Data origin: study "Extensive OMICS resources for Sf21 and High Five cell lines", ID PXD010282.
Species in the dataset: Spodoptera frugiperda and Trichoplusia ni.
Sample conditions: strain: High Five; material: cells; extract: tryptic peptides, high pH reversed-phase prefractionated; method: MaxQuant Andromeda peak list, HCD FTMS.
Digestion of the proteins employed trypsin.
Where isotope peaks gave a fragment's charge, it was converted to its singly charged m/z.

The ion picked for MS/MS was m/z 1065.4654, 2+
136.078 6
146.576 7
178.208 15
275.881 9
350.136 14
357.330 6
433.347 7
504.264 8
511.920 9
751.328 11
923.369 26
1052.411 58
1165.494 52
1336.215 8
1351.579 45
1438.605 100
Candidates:
1. YGETLQSWIEGDC(+57.02)SGHYK - 90%
Modifications: carbamidomethylation on C13
Mass error: +0.1 ppm
Share of listed intensity explained: 84%
Backbone bonds with an ion: 8 of 17
Precursor neutral mass: 2128.916 Da
Identified fragments: 504.264 y4 | 751.328 y6 | 923.369 y8 | 1052.411 y9 | 1165.494 y10 | 1351.579 y11 | 1438.605 y12 | 350.136 b3 | 136.078 immonium Y